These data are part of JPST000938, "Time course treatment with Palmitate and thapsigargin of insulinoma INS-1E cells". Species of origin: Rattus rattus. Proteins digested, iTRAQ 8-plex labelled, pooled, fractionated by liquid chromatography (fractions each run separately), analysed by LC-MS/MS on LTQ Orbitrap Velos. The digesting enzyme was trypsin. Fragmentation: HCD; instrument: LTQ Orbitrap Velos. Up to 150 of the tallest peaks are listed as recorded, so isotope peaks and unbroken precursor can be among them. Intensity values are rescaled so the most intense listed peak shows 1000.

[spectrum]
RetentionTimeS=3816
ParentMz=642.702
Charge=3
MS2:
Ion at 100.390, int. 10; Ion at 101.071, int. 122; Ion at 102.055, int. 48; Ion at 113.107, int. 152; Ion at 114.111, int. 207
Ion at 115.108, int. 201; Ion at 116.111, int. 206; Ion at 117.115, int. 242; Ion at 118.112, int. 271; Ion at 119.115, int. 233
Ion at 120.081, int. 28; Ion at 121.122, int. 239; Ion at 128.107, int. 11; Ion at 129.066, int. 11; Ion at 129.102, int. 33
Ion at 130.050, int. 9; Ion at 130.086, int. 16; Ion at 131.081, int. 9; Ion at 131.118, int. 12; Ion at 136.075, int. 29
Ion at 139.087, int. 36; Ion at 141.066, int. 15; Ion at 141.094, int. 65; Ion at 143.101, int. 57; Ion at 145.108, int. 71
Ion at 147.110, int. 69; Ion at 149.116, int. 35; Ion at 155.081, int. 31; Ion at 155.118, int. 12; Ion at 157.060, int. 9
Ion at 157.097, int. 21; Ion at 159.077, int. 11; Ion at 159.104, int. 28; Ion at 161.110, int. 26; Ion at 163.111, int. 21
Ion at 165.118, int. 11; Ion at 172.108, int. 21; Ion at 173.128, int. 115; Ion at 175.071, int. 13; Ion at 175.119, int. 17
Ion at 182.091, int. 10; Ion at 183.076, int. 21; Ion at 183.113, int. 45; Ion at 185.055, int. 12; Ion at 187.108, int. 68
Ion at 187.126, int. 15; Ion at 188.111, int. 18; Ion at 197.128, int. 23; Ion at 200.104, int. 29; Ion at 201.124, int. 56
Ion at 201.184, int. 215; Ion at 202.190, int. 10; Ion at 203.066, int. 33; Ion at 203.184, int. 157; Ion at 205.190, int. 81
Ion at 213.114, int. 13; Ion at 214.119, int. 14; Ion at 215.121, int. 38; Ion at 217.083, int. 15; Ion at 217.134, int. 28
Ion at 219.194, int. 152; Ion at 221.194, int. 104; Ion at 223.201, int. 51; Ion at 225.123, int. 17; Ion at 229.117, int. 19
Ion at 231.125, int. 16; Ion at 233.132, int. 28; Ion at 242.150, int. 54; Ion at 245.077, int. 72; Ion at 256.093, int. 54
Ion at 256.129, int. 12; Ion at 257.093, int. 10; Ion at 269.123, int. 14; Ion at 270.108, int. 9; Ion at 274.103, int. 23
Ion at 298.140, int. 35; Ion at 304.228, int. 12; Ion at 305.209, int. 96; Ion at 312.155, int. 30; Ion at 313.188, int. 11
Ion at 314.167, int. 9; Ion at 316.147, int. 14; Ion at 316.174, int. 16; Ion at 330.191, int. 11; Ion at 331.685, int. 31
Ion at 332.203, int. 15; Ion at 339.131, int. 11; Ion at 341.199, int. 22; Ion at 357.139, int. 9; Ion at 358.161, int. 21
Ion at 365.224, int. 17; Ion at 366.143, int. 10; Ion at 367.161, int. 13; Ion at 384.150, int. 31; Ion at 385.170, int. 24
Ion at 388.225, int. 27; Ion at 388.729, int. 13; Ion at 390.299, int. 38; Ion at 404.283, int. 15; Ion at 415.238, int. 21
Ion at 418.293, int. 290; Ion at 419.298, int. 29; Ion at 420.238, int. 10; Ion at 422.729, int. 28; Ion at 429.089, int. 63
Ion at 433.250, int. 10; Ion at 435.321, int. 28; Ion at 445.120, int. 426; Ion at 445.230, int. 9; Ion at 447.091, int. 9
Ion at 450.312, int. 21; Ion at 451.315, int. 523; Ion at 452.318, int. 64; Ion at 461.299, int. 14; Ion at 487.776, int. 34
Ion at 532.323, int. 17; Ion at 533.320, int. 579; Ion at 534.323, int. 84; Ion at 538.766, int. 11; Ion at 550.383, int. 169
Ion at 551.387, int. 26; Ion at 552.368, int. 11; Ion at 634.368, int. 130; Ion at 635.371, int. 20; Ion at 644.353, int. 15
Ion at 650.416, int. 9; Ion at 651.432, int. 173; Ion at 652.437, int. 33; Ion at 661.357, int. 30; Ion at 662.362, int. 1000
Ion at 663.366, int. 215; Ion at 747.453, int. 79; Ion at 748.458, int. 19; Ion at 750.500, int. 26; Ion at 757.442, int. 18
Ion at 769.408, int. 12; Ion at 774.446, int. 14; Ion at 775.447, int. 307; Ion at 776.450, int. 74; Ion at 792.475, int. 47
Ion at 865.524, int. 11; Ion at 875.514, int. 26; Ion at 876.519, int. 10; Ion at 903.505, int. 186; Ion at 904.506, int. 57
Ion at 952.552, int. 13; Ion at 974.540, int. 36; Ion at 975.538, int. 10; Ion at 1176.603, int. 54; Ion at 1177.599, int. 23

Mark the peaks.
y1 +K[+304.2054] (451.32); y2 +V (550.38); y3 +T (651.43); y4 +V (750.50); y5 +D (865.52); y6 +S (952.55); b1 +[+304.2054]-L (418.29); b2 +D (533.32); b3 +E (662.36); b4 +L (775.45); b5 +Q (903.51); b6 +A (974.54); b8 +SD (1176.60); b3-H2O (644.35); b4-H2O (757.44); a1 (390.30); a3 (634.37); a4 (747.45); a5 (875.51); int(AS-CO) (131.08); int(AS-H2O) (141.07); int(AS) (159.08); int(QA-CO) (172.11); int(VT-CO) (173.13); int(SD-CO) (175.07); int(VT-H2O) (183.11); int(SD-H2O) (185.06); int(QA) (200.10); int(VT) (201.12); int(SD) (203.07); int(DE-CO) (217.08); int(LQ) (242.15); int(DE) (245.08); int(ASD-H2O) (256.09); int(ASD) (274.10); int(DVT-H2O) (298.14); int(LQA) (313.19); int(DVT) (316.15); int(DEL) (358.16); imm Q (101.07); imm E (102.06); intact tag (305.21); tag reporter (113.11); tag reporter (114.11); tag reporter (115.11); tag reporter (116.11); tag reporter (117.12); tag reporter (118.11); tag reporter (119.12); tag reporter (121.12); int(ASD-H2O) isotope (257.09); b1 isotope (419.30); y1 isotope (452.32); b2 isotope (534.32); y2 isotope (551.39); a3 isotope (635.37); y3 isotope (652.44); b3 isotope (663.37); a4 isotope (748.46); b4 isotope (776.45); a5 isotope (876.52); b5 isotope (904.51); b6 isotope (975.54); b8 isotope (1177.60)

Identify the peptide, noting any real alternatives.
[+304.2054]-LDELQASDVTVK[+304.2054]
Conf.: almost certain, 99%

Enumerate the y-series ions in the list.
y1, y2, y3, y4, y5 and y6.

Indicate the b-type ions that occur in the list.
b1, b2, b3, b4, b5, b6 and b8.

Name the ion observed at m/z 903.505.
m/z 903.505 = b5; the first 5 residues (LDELQ), charge 1+.